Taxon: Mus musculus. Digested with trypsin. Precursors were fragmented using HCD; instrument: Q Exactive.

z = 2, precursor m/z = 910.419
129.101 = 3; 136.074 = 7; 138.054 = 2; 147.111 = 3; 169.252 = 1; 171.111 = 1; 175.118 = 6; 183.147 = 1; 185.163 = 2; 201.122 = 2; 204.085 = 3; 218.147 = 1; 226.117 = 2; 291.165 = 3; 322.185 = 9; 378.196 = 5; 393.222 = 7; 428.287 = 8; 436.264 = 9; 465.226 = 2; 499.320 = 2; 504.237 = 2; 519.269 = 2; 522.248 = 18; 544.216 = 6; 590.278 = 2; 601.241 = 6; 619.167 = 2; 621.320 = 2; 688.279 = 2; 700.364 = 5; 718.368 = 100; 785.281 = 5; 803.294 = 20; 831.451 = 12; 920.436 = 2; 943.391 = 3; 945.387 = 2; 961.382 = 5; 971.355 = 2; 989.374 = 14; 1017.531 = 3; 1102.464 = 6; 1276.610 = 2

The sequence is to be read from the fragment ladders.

Precursor at m/z 910.419 and 2+, hence neutral mass 1818.823 Da.

From the C-terminus, the y series, with water plus one proton (19.018) as its origin:
y1 147.111: +128.093 = K
y3 291.165: +144.054 = possibly G + S
y4 378.196: +87.031 = S
y5 465.226: +87.030 = S
y6 522.248: +57.022 = G
y7 621.320: +99.072 = V
y8 718.368: +97.048 = P
y9 831.451: +113.083 = L/I
y10 1017.531: +186.080 = W
y(n) 1276.610: +259.079 = a stretch of undetermined residues
Remaining mass between the last y ion and MH+: 543.22 = a stretch of undetermined residues

b ions: N-terminus first, starting mass one proton (1.007):
b(n) 322.185: +321.178 = a stretch of undetermined residues
b(n) 393.222: +71.037 = A
b(n) 544.216: +150.994 = C(+47.98)
b(n) 601.241: +57.025 = G
b(n) 803.294: +202.053 = possibly D + S
b(n) 989.374: +186.080 = W
b(n) 1102.464: +113.090 = L/I

From these steps alone: (321.178 Da)AC[+47.9847]G(202.053 Da)WLPVGSS(144.054 Da)K. Mass does not tell L from I, so L stands for either.

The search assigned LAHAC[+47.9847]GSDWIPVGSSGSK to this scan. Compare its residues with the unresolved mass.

321.178 = LAH (calculated 321.180)
202.053 = SD (calculated 202.059)
144.054 = GS (calculated 144.053)
The whole peptide comes to 1818.821 Da, against 1818.823 measured.

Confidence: probable
Peaks accounted for: y1-H2O (129.10), y1 (147.11), y3 (291.17), b3 (322.19), y4 (378.20), b4 (393.22), y5 (465.23), y6-H2O (504.24), y6 (522.25), b5 (544.22), b6 (601.24), y7 (621.32), y8-H2O (700.36), y8 (718.37), b8-H2O (785.28), b8 (803.29), y9 (831.45), a9 (961.38), b9-H2O (971.36), b9 (989.37), y10 (1017.53), b10 (1102.46), y13 (1276.61)